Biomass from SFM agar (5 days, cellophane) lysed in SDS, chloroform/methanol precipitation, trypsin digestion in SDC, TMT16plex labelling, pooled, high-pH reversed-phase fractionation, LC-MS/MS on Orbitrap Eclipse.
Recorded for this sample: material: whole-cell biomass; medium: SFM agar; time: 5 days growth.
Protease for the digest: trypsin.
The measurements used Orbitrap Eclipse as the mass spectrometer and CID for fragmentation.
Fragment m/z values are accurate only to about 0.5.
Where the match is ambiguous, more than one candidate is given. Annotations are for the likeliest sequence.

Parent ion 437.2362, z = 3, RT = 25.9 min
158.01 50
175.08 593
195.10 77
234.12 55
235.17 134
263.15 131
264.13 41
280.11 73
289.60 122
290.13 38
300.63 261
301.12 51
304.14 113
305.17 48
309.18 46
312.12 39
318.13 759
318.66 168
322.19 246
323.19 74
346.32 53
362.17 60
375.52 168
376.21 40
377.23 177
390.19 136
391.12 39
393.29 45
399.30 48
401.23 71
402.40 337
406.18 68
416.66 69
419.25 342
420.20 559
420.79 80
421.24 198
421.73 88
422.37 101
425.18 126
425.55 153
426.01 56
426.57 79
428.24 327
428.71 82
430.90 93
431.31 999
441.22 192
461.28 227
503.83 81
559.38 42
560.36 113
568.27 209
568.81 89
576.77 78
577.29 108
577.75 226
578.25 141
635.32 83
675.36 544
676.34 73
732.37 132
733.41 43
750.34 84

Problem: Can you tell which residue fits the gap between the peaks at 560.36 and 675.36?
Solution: They sit 115.00 apart, and that matches aspartate (D) (residue mass 115.03).

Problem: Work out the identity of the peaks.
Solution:
175.08: y1 +R
304.14: y2 +E
441.22: y3 +H
578.25: y4 +H
289.60: y4++
635.32: y5 +G
318.13: y5++
750.34: y6 +D
375.52: y6++
425.18: y7++ +V
362.17: b1 +[+304.2071]-G
461.28: b2 +V
560.36: b3 +V
675.36: b4 +D
732.37: b5 +G
503.83: b7++ +HH
568.27: b8++ +E
431.31: p-H2O+++
676.34: b4 M+1
733.41: b5 M+1

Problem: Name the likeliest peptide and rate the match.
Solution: [+304.2071]-GVVDGHHER, 99%

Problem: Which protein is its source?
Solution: L-arabinose transport ATP-binding protein AraG (KY5_6803c, A0A291QJC8), residues 386 to 394.

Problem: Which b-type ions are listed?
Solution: b1, b2, b3, b4, b5, b7 and b8.

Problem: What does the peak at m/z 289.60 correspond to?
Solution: The peak at m/z 289.60 comes from y4++, that is, the last 4 residues (HHER), charge 2+.

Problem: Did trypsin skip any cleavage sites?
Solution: Zero.